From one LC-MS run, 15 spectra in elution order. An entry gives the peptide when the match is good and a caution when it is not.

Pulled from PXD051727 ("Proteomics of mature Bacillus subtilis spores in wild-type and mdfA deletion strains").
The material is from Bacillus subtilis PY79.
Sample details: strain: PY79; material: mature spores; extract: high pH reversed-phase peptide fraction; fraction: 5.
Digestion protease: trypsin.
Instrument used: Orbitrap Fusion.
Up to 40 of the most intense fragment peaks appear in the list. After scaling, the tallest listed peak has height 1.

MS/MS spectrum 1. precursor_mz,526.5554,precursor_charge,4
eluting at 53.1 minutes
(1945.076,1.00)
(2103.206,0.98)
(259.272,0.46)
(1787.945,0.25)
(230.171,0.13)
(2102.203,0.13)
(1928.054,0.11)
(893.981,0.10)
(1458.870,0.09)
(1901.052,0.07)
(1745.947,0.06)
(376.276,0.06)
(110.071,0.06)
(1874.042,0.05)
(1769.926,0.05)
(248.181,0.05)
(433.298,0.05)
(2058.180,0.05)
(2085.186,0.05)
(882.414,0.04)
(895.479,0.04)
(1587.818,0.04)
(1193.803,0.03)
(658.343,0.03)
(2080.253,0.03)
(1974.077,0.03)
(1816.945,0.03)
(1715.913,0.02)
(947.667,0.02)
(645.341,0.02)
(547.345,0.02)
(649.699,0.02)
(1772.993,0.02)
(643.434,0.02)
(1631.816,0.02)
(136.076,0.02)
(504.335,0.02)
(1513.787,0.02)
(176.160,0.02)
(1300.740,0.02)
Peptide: (+229.16)-TNAENEFVTIK(+229.16)K(+229.16) and a sodium ion in place of a proton (+21.982 Da), position not fixed by the fragments, 0.40; else something unlisted, 0.60
Explained peaks: tag ion 230.171; y1 376.276; b4 645.341; y4 947.667; y6 1193.803; y8 1458.870; y11 1772.993; precursor 2103.206

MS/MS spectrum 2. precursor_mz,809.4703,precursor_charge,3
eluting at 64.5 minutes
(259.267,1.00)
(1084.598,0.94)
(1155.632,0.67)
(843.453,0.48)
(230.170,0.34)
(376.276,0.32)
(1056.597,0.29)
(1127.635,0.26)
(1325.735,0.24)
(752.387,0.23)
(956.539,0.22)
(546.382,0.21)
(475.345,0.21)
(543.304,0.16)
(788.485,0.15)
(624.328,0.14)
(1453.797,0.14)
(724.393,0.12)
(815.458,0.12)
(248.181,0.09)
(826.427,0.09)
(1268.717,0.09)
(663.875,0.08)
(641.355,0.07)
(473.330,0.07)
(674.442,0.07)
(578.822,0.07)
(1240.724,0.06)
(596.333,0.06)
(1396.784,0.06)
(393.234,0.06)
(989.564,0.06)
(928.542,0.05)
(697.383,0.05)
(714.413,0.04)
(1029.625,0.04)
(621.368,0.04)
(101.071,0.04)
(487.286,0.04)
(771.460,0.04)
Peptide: (+229.16)-ERGAAEIQAIGAGALNQAVK(+229.16) isolated at M+1, 0.99
Explained peaks: immonium Q 101.071; tag ion 230.170; y1 376.276; y2 475.345; y3 546.382; y4 674.442; b5-NH3 697.383; b5 714.413; y5-NH3 771.460; y5 788.485; a6 815.458; b6-NH3 826.427; b6 843.453; a7 928.542; b7 956.539; y8 1029.625; a8 1056.597; b8 1084.598; a9 1127.635; b9 1155.632; a10 1240.724; b10 1268.717; b11 1325.735; b12 1396.784; b13 1453.797

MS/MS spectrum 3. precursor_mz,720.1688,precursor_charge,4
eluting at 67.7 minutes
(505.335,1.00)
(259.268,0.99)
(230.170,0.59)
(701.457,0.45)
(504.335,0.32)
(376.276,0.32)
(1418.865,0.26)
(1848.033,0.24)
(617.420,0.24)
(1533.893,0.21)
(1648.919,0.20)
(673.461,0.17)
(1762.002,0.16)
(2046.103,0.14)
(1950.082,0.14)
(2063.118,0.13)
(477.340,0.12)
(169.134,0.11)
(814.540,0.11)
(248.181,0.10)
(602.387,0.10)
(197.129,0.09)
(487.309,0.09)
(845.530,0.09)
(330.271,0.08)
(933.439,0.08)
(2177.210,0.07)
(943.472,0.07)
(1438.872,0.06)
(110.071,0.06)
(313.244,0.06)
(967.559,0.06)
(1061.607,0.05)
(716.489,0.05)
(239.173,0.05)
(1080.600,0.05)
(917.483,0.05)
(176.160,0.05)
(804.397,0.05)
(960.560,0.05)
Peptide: K(+229.16)FPVLNTSIDDK(+229.16)TDEVIQK(+229.16), 0.90; else (+229.16)-KFPVLNTSIDDK(+229.16)TDEVIQK(+229.16), 0.05
Too few site-determining ions to place the modification firmly.
Explained peaks for the first candidate: internal-PV-CO 169.134; internal-PV 197.129; tag ion 230.170; a1 330.271; y1 376.276; a2 477.340; y2-NH3 487.309; y2 504.335; b2 505.335; b3 602.387; y3 617.420; a4 673.461; b4 701.457; y4 716.489; b5 814.540; y5 845.530; y6 960.560; y7 1061.607; y15-NH3^2+ 1080.600; y8 1418.865; y9 1533.893; y10 1648.919; y11 1762.002; y13 1950.082; y14-H2O 2046.103; y15 2177.210

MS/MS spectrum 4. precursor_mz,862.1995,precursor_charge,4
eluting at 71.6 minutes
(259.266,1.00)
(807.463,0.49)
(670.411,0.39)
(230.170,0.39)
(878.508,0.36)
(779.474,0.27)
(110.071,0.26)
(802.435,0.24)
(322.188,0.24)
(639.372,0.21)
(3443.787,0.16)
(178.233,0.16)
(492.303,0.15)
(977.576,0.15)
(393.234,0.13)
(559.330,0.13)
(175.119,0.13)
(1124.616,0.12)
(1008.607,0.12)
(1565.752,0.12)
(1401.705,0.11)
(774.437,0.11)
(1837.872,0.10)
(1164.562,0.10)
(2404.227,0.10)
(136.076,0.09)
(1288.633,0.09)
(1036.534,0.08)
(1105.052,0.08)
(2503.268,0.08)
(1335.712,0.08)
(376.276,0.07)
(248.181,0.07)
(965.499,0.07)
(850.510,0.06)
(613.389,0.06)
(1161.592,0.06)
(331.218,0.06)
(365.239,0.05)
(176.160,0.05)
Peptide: (+229.16)-ALAAGGHAVM(+15.99)LGSLLAGTSESPGETEIYQGRR isolated at M+1, 0.90
Explained peaks: immonium H 110.071; immonium Y 136.076; y1 175.119; tag ion 230.170; y2 331.218; b5 613.389; b6 670.411; a7 779.474; b7 807.463; a8 850.510; b8 878.508; b9 977.576; b10 1124.616; y11-NH3 1288.633; y17 1837.872; y23-CH4SO 2404.227

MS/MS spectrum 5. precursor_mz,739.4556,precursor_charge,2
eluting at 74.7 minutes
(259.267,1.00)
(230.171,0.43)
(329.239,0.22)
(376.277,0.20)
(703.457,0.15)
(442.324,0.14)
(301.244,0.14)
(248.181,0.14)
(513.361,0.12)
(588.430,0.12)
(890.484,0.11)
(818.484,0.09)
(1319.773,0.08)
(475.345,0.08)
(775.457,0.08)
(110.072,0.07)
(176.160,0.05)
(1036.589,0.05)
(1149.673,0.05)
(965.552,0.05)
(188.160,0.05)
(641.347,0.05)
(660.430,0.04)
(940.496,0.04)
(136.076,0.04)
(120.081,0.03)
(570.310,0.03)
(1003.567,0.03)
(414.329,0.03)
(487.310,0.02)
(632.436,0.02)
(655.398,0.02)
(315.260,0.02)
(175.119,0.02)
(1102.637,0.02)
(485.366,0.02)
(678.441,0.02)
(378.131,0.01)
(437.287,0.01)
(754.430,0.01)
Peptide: (+229.16)-VIAFN(+0.98)DIVK(+229.16), 0.99
Explained peaks: immonium F 120.081; tag ion 230.171; a1 301.244; b1 329.239; y1 376.277; internal-FN(+0.98)D 378.131; a2 414.329; b2 442.324; y2 475.345; a3 485.366; b3 513.361; y3 588.430; a4 632.436; b4 660.430; y4 703.457; b5 775.457; y5 818.484; b6 890.484; y6 965.552; b7 1003.567; y7 1036.589; b8 1102.637; y8 1149.673

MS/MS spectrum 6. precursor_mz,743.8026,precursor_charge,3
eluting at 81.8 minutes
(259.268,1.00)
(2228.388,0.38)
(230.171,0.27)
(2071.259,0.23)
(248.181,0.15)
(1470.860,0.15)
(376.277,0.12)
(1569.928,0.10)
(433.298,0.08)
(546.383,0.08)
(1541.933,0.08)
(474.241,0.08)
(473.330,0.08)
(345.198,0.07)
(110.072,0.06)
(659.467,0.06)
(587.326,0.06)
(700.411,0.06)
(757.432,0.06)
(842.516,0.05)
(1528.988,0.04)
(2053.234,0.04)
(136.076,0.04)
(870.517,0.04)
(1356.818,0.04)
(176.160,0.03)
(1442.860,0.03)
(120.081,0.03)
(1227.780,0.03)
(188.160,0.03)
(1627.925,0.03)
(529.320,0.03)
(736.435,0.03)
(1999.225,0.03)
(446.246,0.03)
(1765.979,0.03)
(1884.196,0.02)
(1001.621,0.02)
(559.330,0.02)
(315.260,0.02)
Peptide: (+229.16)-DELLGLK(+229.16)ENVIIGK(+229.16) isolated at M+1, 0.99
Explained peaks: tag ion 230.171; b1 345.198; y1 376.277; y2 433.298; a2 446.246; b2 474.241; y3 546.383; a3 559.330; b3 587.326; y4 659.467; b4 700.411; b5 757.432; a6 842.516; b6 870.517; y7 1001.621; b7 1227.780; b8 1356.818; a9 1442.860; b9 1470.860; y10 1528.988; a10 1541.933; b10 1569.928; y13 1884.196; precursor 2228.388

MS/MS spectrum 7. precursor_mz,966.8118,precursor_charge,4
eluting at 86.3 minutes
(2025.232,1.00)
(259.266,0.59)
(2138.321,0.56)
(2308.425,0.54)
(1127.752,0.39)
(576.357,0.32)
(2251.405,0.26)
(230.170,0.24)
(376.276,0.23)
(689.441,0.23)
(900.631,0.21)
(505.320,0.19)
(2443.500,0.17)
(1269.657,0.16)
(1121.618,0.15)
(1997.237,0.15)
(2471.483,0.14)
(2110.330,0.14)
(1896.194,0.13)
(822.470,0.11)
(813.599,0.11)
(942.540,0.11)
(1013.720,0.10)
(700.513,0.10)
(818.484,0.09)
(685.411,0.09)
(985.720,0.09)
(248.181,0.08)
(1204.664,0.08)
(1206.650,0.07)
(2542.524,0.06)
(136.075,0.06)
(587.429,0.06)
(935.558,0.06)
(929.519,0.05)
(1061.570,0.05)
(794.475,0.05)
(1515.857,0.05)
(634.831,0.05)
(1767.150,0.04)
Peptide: (+229.16)-K(+229.16)IISINPANK(+229.16)EEIIGYASTADQELAEK(+229.16) isolated at M+2, 0.99
Explained peaks: immonium Y 136.075; tag ion 230.170; y1 376.276; y2 505.320; y3 576.357; b1 587.429; y4 689.441; b2 700.513; b3 813.599; y5 818.484; b4 900.631; y6-NH3 929.519; a5 985.720; b5 1013.720; y7 1061.570; b6 1127.752; b10 1767.150; b11 1896.194; a12 1997.237; b12 2025.232; a13 2110.330; b13 2138.321; b14 2251.405; b15 2308.425; a16 2443.500; b16 2471.483; b17 2542.524

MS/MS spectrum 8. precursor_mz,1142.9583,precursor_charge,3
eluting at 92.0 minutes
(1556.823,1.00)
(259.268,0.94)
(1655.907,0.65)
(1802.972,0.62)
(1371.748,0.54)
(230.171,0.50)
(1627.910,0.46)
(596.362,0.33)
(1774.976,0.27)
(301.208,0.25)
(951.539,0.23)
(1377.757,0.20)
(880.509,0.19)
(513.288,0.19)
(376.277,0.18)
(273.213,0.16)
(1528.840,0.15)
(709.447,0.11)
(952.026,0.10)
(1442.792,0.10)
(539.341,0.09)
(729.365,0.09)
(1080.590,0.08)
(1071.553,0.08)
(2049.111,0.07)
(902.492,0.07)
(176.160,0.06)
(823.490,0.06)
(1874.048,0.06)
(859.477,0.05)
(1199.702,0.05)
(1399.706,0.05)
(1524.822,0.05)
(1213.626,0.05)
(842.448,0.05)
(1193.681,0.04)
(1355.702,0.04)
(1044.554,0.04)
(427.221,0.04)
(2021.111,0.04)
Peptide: (+229.16)-APDSEIK(+229.16)GDANVFVFPSLEAGNIGYK(+229.16) isolated at M+1, 0.99
Explained peaks: tag ion 230.171; a1 273.213; b1 301.208; y1 376.277; internal-PSLE 427.221; b3 513.288; y2 539.341; y3 596.362; y4 709.447; b5 729.365; y5 823.490; b6 842.448; y6 880.509; y8 1080.590; y9 1193.681; b7 1199.702; b9 1371.748; y11 1377.757; b10 1442.792; y12 1524.822; a11 1528.840; b11 1556.823; a12 1627.910; b12 1655.907; a13 1774.976; b13 1802.972; a15 2021.111; b15 2049.111

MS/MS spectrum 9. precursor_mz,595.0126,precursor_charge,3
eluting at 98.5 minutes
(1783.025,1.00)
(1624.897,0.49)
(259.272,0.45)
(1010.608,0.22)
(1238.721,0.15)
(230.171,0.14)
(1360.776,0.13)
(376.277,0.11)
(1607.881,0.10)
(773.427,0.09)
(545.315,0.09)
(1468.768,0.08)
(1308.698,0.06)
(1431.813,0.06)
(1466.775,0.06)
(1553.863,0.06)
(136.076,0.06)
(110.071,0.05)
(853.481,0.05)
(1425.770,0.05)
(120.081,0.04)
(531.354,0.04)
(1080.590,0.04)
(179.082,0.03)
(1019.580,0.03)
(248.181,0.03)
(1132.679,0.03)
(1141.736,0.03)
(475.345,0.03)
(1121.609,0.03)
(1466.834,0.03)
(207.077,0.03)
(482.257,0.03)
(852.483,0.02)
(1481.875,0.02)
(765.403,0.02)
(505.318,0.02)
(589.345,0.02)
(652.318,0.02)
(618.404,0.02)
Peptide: unidentified

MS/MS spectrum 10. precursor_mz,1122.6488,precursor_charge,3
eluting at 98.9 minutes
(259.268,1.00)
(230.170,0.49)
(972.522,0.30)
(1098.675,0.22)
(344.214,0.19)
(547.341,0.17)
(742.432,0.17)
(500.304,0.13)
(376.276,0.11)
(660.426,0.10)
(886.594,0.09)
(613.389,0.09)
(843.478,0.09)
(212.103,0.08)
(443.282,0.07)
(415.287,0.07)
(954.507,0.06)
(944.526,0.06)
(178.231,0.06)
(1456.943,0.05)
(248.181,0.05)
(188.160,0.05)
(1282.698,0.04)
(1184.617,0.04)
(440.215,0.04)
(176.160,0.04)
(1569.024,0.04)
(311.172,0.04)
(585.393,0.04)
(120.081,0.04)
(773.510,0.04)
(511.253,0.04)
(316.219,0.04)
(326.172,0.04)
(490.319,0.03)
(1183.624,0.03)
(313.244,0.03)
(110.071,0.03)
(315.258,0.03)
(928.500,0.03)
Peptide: (+229.16)-NVGLETEPNVEAIAELK(+229.16)PDLIIGNK(+229.16) isolated at M+2, 0.95
Explained peaks: internal-PN 212.103; tag ion 230.170; internal-PNV 311.172; a1 316.219; internal-PDL 326.172; b1 344.214; y1 376.276; a2 415.287; internal-EPNV 440.215; b2 443.282; y2 490.319; b3 500.304; internal-PNVEA 511.253; y3 547.341; a4 585.393; b4 613.389; y4 660.426; b5 742.432; y5 773.510; b6 843.478; y6 886.594; a7 944.526; b7-H2O 954.507; b7 972.522; y8 1098.675; b9 1183.624; b9 iso1 1184.617; b10 1282.698; y10 1569.024

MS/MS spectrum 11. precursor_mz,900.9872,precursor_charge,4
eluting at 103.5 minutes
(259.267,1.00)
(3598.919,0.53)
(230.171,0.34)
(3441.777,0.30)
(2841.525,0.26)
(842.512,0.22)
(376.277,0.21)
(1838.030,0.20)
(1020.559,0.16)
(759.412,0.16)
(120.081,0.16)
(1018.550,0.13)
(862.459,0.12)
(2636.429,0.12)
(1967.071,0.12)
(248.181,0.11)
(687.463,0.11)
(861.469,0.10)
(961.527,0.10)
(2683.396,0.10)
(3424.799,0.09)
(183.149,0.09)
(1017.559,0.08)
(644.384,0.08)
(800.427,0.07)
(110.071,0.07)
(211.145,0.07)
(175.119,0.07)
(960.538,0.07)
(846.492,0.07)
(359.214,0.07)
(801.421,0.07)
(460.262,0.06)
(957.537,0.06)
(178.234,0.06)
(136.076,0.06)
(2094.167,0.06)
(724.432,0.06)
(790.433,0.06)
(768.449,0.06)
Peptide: (+229.16)-ETIAN(+0.98)TLGRPLVLNDEAFQSIEDYFK(+229.16)R isolated at M+2, 0.90
Explained peaks: immonium F 120.081; immonium Y 136.076; y1 175.119; tag ion 230.171; b1 359.214; b2 460.262; b4 644.384; b5 759.412; y4 842.512; y5 957.537; b15 1838.030; b16 1967.071; b26 3424.799; precursor 3598.919

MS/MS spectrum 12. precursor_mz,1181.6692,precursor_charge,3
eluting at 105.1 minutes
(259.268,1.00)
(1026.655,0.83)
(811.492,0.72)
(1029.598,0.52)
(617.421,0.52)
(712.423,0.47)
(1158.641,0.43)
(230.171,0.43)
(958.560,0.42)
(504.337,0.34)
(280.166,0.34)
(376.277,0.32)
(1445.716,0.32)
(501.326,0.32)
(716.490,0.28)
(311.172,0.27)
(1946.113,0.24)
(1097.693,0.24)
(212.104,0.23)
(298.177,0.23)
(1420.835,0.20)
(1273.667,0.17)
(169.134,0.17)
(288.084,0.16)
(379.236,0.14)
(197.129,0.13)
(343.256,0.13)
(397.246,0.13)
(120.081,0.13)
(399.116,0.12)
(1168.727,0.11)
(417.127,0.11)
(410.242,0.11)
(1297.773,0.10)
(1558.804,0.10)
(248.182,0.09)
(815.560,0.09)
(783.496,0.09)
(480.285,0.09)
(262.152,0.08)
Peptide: (+229.16)-IGM(+15.99)TQVFAENGDLIPVTVIEAAPNVVLQK(+229.16) isolated at M+2, 0.70; else (+229.16)-IGM(+15.99)TQVFAEN(+0.98)GDLIPVTVIEAAPNVVLQK(+229.16) isolated at M+1, 0.15
Either deamidation, or the instrument picked a heavier isotope.
Explained peaks for the first candidate: immonium F 120.081; tag ion 230.171; internal-PVT-H2O 280.166; internal-PVT 298.177; internal-PNV 311.172; b1 343.256; y1 376.277; internal-PVTV 397.246; internal-PNVV 410.242; y2 504.337; y3 617.421; b5-CH4SO 712.423; y4 716.490; b6-CH4SO 811.492; y5 815.560; b7-CH4SO 958.560; y7 1026.655; b8-CH4SO 1029.598; y8 1097.693; b9-CH4SO 1158.641; y9 1168.727; y10 1297.773

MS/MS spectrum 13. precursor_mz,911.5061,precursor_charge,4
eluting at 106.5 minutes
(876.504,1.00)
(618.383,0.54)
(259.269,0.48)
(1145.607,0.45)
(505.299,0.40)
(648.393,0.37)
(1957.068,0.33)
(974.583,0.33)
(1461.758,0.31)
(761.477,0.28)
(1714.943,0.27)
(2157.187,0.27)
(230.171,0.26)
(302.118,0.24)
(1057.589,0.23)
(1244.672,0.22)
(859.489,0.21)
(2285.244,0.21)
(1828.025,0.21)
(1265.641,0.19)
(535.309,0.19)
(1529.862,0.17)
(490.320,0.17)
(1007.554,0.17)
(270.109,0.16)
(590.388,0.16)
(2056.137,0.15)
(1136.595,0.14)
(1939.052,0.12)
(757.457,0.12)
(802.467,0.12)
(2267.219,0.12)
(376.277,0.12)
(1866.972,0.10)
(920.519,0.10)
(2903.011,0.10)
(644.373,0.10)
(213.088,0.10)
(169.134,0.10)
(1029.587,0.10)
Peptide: (+229.16)-GTFIIDPDGVIQTVEINAGGIGRDASNLVNK(+229.16) isolated at M+1, 0.98
Explained peaks: internal-DP 213.088; tag ion 230.171; internal-PDG 270.109; y1 376.277; y2 490.320; b3 535.309; b4 648.393; b5 761.477; b6 876.504; y7 974.583; b9 1145.607; b10 1244.672; b27-H2O^2+ 1461.758; y13 1529.862; y15 1714.943; y16 1828.025; y17-H2O 1939.052; y17 1957.068; y18 2056.137; y19 2157.187; y20-H2O 2267.219; y20 2285.244

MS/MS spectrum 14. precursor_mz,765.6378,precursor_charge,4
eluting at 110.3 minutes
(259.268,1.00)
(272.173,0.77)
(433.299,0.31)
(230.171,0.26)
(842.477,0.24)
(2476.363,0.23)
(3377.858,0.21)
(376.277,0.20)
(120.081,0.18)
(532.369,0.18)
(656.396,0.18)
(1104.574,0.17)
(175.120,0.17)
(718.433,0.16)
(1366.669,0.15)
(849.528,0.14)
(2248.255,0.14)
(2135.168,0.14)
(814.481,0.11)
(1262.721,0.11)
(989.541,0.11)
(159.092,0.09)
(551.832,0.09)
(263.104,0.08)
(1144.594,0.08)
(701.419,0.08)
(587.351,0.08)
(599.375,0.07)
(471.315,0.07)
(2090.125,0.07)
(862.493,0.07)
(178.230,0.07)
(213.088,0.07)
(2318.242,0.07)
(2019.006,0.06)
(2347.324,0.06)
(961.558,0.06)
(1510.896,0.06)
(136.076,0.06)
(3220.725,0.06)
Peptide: (+229.16)-IQQGWFDFDVIVATPDMM(+15.99)GEVGK(+229.16) isolated at M+2, 0.50; else (+229.16)-IQQGWFDFDVIVATPDM(+15.99)MGEVGK(+229.16) isolated at M+2, 0.40
Too few site-determining ions to place the modification firmly.
Explained peaks for the first candidate: immonium F 120.081; immonium W 159.092; tag ion 230.171; y1 376.277; y2 433.299; b2 471.315; y3 532.369; b3 599.375; b4 656.396; y5 718.433; a5 814.481; b5 842.477; b6 989.541; b7 1104.574; y9-CH4SO 1144.594; b9 1366.669

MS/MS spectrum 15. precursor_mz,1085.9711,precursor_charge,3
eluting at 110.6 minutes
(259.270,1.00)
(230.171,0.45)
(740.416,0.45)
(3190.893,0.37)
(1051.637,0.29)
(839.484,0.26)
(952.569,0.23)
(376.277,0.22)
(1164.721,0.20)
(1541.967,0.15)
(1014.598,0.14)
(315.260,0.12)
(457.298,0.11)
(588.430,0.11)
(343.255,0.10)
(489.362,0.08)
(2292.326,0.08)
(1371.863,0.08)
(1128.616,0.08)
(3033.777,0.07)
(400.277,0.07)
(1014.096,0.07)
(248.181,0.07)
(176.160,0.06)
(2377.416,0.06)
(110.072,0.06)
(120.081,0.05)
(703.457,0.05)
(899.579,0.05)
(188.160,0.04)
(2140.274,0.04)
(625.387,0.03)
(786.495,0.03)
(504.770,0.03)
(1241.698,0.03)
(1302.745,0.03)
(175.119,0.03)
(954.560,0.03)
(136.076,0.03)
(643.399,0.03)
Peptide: (+229.16)-IGGPADVLVIPSSVDAVK(+229.16)DIM(+15.99)DVIK(+229.16) isolated at M+1, 0.99
Explained peaks: tag ion 230.171; a1 315.260; b1 343.255; y1 376.277; b2 400.277; b3 457.298; y2 489.362; y3 588.430; b5 625.387; internal-DAVK(+229.16) 643.399; y4 703.457; b6 740.416; y5-CH4SO 786.495; b7 839.484; y6-CH4SO 899.579; b8 952.569; b9 1051.637; b10 1164.721; y8-CH4SO 1371.863; y10-CH4SO 1541.967; y16-CH4SO 2140.274; b19 2292.326